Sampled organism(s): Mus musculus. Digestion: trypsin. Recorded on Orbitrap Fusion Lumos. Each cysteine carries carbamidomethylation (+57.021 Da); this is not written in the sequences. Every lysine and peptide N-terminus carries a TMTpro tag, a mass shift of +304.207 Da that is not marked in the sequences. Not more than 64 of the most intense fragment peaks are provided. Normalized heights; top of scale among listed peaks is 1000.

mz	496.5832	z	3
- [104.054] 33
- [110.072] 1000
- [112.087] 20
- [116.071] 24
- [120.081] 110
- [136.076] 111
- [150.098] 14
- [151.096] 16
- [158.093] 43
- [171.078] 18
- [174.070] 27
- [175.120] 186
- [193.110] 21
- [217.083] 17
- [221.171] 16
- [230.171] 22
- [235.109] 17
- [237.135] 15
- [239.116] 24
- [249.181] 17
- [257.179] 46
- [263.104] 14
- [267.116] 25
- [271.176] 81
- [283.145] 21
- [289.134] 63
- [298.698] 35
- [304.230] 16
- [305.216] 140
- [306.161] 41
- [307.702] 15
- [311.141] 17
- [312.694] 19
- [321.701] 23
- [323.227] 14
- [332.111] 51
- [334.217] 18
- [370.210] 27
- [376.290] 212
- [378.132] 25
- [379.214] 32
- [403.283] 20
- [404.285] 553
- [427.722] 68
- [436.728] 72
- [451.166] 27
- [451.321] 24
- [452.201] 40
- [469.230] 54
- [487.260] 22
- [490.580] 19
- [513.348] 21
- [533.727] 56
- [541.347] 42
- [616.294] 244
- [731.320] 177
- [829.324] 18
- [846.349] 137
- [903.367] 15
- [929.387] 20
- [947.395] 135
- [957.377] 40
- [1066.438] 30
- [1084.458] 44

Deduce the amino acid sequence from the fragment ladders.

For precursor m/z 496.5832 and charge 3+: neutral mass 1486.728 Da.

y ladder from the C-terminus, baseline water + proton = 19.018:
y1 175.120: +156.102 = R
y2 306.161: +131.041 = M
y4 616.294: +310.133 = possibly F + Y
y5 731.320: +115.026 = D
y6 846.349: +115.029 = D
y7 947.395: +101.046 = T
y8 1084.458: +137.063 = H
Difference between MH+ and the last y ion: 403.28 = V with the terminal +304.21

b series, N-terminal residue first, counted from a proton (1.007):
b1 404.285: +403.278 = V with the terminal +304.21
b2 541.347: +137.062 = H

Result: VHTDD[310.133 Da]MR, incomplete where a mass is shown.

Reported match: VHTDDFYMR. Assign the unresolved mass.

FY weighs 310.132, for the gap of 310.133.
Its calculated mass is 1486.720 Da, and the precursor gives 1486.728.

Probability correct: 99%
What each peak is: 104.054 imm(M); 110.072 imm(H); 112.087 imm(R-NH3); 120.081 imm(F); 136.076 imm(Y); 158.093 y1-NH3; 175.120 y1; 217.083 internal-TD; 235.109 internal-DF-CO; 239.116 internal-HT; 263.104 internal-DF; 271.176 b2²⁺; 283.145 internal-FY-CO; 289.134 y2-NH3; 305.216 tag ion; 306.161 y2; 311.141 internal-FY; 312.694 b3-H2O²⁺; 321.701 b3²⁺; 332.111 internal-TDD; 370.210 b4-H2O²⁺; 376.290 a1; 378.132 internal-DDF; 379.214 b4²⁺; 404.285 b1; 427.722 b5-H2O²⁺; 436.728 b5²⁺; 452.201 y3-NH3; 490.580 precursor-H2O³⁺; 513.348 a2; 533.727 y8-H2O²⁺; 541.347 b2; 616.294 y4; 731.320 y5; 829.324 y6-NH3; 846.349 y6; 929.387 y7-H2O; 947.395 y7; 1066.438 y8-H2O; 1084.458 y8